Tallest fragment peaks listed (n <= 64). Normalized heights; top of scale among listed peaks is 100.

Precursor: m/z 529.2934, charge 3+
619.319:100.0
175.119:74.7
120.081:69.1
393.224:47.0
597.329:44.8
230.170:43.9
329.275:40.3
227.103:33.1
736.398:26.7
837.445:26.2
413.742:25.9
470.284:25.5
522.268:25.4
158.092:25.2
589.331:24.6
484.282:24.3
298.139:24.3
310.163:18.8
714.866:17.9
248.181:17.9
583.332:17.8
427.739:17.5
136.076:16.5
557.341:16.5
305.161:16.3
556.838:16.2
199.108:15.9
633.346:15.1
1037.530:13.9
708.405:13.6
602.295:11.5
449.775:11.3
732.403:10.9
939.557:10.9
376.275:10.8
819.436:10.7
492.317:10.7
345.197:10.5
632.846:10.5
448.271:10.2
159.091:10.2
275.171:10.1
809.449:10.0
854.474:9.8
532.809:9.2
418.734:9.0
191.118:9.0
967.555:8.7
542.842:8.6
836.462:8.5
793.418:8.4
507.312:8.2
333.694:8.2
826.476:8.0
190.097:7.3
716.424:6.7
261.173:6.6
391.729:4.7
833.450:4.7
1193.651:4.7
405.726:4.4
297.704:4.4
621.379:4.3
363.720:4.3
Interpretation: (tmt)-YRGFTIPEAFR
Conf.: almost certain, 99%
Modified residues: a TMT 6/10/11-plex tag on the N-terminus
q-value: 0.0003
From protein: Chloride intracellular channel protein 1 (CLIC1, O00299)
Protein positions: 194-204
Precursor neutral mass: 1584.858 Da
Stretches of unproven order: Y1-R2, G3-F4
Peak identities: 619.319 (y5), 175.119 (y1), 120.081 (Imm-F), 393.224 (y3), 597.329 (b8(2+)), 230.170 (tag ion), 227.103 (int(PE)), 736.398 (b4-NH3), 837.445 (b5-NH3), 522.268 (y4), 158.092 (y1-NH3), 589.331 (b3-NH3), 484.282 (b6(2+)), 298.139 (int(PEA)), 310.163 (y5(2+)), 427.739 (b5(2+)), 136.076 (Imm-Y), 305.161 (y2-NH3), 199.108 (int(PE-CO)), 633.346 (b9(2+) 13C), 602.295 (y5-NH3), 732.403 (y6), 939.557 (a6), 632.846 (b9(2+)), 275.171 (b2(2+)), 854.474 (b5), 532.809 (b7(2+)), 418.734 (b5-H2O(2+)), 967.555 (b6), 836.462 (b5-H2O), 826.476 (a5), 833.450 (y7), 1193.651 (b8)

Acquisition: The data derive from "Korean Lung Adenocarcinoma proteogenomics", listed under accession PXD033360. Taxon: Homo sapiens. Sample details: material: lung tissue; clinical group: never-smoker lung adenocarcinoma without EGFR or ALK alteration; extract: tryptic peptides, high-pH reversed-phase fraction, global proteome; fraction: 12. Proteolysis was carried out with trypsin. Fragment spectra were generated by HCD and measured on Q Exactive.